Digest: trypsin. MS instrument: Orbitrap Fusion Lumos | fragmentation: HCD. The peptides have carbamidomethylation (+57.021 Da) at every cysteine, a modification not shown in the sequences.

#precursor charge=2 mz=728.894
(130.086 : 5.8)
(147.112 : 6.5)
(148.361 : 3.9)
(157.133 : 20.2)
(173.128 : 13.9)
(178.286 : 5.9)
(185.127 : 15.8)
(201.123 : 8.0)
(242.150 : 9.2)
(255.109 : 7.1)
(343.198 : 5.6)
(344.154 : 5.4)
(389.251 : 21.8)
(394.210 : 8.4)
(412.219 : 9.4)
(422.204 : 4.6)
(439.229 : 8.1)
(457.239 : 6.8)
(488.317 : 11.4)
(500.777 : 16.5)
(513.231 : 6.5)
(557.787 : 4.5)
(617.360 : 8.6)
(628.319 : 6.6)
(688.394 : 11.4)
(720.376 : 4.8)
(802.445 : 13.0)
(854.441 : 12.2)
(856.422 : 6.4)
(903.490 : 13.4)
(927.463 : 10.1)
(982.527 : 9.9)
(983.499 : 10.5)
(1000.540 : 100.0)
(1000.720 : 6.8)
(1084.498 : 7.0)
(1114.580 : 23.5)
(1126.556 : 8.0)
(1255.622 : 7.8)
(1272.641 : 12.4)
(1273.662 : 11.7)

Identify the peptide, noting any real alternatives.
ALGTNPTNAEVK(gg)K
How sure: confident, 99%
Alternatives: nothing close

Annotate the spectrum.
1000.540 = y8 | 1114.580 = y9 | 389.251 = y2 | 157.133 = a2 | 500.777 = y8^2 | 185.127 = b2 | 903.490 = y7 | 802.445 = y6 | 1272.641 = y11 | 688.394 = y5 | 488.317 = y3 | 983.499 = y8-NH3 | 982.527 = y8-H2O | 242.150 = b3 | 617.360 = y4 | 439.229 = b5-H2O | 1255.622 = y11-NH3 | 457.239 = b5 | 628.319 = y11-NH3^2 | 147.112 = y1 | 513.231 = int. PTNAE | 130.086 = y1-NH3 | 343.198 = b4 | 720.376 = prec-NH3^2 | 557.787 = y9^2

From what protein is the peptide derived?
Myosin light chain 1/3, skeletal muscle isoform (Myl1, P05977), residues 75 to 87.

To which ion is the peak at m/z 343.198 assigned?
Ion b4 is the peak at m/z 343.198: the first 4 residues (ALGT), charge 1+.

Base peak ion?
The peak at m/z 1000.540 is assigned to y8, which represents the last 8 residues (PTNAEVKK), charge 1+.